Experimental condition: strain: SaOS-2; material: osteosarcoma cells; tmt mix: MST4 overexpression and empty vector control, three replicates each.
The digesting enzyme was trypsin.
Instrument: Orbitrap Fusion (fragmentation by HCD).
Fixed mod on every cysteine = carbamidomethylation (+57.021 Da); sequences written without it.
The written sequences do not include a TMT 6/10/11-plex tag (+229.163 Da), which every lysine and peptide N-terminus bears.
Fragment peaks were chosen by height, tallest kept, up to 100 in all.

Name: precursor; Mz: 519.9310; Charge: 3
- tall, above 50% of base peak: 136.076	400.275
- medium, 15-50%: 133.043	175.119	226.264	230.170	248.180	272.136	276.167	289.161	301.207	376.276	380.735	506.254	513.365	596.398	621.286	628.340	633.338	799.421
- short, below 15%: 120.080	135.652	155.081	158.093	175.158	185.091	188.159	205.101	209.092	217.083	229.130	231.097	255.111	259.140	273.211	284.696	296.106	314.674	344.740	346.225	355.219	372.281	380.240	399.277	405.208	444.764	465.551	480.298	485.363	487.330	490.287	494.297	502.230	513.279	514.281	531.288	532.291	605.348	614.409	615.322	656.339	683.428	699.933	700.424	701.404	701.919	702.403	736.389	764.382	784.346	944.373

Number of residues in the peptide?
11 residues long.

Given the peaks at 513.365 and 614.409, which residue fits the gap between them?
It works out to 101.044, which fits threonine (T) (residue mass 101.048).

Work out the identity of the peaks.
133.043 = Imm-C(cam), 136.076 = Imm-Y, 158.093 = y1-NH3, 175.119 = y1, 217.083 = DT internal, 230.170 = whole tag, 231.097 = TE internal, 259.140 = y2-NH3, 273.211 = a1, 276.167 = y2, 301.207 = b1, 372.281 = a2, 400.275 = b2, 405.208 = y3, 485.363 = a3, 506.254 = y4, 513.365 = b3, 596.398 = b4-H2O, 614.409 = b4, 621.286 = y5, 784.346 = y6, 944.373 = y7

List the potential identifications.
- AVITCYDTETR, 99%

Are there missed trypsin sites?
Missed cleavages: none.

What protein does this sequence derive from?
Kelch-like protein 11 (KLHL11, Q9NVR0), residues 522 to 532.